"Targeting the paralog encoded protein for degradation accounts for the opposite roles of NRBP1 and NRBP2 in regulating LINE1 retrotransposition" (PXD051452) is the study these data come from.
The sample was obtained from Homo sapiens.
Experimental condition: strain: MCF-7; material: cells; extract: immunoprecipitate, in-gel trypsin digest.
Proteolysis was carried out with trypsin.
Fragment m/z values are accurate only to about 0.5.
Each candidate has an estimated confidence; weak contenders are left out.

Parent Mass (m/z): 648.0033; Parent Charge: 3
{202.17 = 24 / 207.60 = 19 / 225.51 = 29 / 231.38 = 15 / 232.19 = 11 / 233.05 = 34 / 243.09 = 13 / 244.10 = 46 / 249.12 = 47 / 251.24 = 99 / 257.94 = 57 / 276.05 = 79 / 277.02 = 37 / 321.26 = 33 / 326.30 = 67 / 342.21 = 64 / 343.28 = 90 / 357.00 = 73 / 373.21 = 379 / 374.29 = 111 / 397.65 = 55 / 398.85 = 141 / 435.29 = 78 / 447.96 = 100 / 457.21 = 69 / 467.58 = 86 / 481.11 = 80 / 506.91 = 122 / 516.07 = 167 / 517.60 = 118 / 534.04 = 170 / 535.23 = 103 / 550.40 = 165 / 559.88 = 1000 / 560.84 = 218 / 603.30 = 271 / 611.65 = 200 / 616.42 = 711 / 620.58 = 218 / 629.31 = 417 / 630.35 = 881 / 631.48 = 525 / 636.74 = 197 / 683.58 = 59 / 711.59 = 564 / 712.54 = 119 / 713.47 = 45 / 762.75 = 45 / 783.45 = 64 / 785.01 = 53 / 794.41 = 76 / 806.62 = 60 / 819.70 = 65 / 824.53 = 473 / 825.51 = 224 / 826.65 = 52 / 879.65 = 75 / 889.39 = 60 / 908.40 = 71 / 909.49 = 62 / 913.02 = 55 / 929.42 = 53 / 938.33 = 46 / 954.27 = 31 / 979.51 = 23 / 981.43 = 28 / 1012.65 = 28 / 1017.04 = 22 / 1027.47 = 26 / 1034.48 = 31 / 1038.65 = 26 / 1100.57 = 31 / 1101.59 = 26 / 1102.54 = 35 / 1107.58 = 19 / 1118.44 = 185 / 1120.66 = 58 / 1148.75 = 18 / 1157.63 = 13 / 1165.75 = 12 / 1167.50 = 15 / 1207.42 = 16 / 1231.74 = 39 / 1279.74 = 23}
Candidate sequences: {"LDKIAGILPLDNEDQC[+57.0215]K": "probable, 85%"}
Modifications: carbamidomethylation on C16
Calculated monoisotopic mass: 1940.9877 Da
Mass error: +0.2 ppm
Matched intensity: 35%
Source protein: Centriolar coiled-coil protein of 110 kDa (CCP110, O43303)
Observed mass: 1940.988 Da
Assigned peaks: 435.29 (y3); 550.40 (y4); 559.88 (y9++); 616.42 (y10++); 711.59 (b7); 712.54 (b7 iso1); 806.62 (b8-H2O); 824.53 (b8); 825.51 (b8 iso1); 908.40 (y7); 1118.44 (y9); 1231.74 (y10)